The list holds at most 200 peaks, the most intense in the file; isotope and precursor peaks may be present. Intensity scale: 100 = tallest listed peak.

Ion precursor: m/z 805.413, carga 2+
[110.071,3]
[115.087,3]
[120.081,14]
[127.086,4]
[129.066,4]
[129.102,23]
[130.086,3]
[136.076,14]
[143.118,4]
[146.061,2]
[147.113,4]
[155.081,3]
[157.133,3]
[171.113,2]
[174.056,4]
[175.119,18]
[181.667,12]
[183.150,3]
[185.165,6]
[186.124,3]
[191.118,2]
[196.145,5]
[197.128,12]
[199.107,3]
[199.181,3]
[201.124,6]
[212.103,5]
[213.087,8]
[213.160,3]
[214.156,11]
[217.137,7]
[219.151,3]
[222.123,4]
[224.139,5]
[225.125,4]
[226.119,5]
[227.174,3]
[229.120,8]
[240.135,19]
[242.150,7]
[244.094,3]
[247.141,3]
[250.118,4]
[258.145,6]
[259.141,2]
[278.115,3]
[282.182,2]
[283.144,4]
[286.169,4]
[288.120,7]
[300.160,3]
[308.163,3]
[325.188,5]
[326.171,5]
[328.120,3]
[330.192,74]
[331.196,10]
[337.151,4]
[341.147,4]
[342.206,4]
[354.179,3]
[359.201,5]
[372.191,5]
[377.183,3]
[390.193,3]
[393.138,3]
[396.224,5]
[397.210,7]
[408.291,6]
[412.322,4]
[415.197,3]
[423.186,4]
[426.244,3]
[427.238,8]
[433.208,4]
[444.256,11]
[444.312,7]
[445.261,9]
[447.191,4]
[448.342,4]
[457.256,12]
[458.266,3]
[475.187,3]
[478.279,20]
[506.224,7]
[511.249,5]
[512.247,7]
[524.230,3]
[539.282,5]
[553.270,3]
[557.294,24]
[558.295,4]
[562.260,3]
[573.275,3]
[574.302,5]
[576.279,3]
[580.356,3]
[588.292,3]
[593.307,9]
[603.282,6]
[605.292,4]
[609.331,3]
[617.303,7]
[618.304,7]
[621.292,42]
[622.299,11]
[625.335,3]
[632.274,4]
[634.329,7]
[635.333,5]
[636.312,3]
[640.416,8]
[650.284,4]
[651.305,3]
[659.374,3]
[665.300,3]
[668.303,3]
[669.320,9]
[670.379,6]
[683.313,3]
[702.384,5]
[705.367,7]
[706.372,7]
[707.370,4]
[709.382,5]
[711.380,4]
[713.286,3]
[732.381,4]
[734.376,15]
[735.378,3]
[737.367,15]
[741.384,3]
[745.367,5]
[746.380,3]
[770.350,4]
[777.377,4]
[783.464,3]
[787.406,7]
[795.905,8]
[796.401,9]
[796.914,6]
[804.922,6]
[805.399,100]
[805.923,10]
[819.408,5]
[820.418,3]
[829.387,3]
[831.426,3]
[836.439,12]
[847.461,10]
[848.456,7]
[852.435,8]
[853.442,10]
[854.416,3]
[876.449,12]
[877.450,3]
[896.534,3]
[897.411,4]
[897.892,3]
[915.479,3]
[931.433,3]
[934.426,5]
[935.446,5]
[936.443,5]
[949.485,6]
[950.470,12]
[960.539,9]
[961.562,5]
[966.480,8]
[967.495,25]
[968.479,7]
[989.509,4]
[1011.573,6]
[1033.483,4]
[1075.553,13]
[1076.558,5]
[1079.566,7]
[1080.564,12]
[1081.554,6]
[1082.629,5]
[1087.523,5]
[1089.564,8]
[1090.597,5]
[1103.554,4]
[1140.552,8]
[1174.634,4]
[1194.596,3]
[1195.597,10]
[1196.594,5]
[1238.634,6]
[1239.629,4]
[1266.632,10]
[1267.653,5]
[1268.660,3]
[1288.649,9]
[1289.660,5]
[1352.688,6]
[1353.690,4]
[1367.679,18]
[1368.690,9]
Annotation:
y5: 621.29
y5-CH4SO: 557.29
y1-H2O: 129.10
b2-H2O: 240.14
y6: 734.38
imm Y: 136.08
b7: 876.45
y5 isotope: 622.30
y7: 847.46
prec-H2O++: 796.40
y8: 960.54
a7: 848.46
y4-H2O: 506.22
y11: 1352.69
b2: 258.15
y9-CH4SO: 1011.57
y10: 1238.63
y5-H2O: 603.28
y6-CH4SO: 670.38
b3: 372.19
y5-CH4SO isotope: 558.30
y11 isotope: 1353.69
y1: 147.11
y10-CH4SO: 1174.63
y10 isotope: 1239.63
y12-NH3++: 732.38
b5: 650.28
b5-H2O: 632.27
y7-CH4SO: 783.46
b3-H2O: 354.18
b7 isotope: 877.45
y6 isotope: 735.38
y1-NH3: 130.09
ID: EKNYDLLLPTM[Oxidation]EK (prob. 99%)
Modifications: oxidation on M11 | Molecular formula: C71H116N16O24S | Theoretical neutral mass: 1608.8069 Da | Cleavages seen: 7 of 12 | From protein: Probable conserved ATP-binding protein ABC transporter (Rv3197, O53343) | Neutral mass: 1608.811 Da

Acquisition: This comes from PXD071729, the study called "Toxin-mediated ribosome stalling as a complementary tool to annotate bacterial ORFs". Sample species: Mycobacterium tuberculosis H37Rv. The study uses induction of the ribosome-stalling toxin VapC4 in Mycobacterium tuberculosis to find newly synthesized proteins and help annotate open reading frames. A vapC4 expression plasmid was induced (or not) with anhydrotetracycline in a parental strain and a vapBC4 deletion strain, and nascent proteins were labelled and enriched. Proteins were subjected to digestion with trypsin. Instrument of acquisition: Orbitrap Eclipse.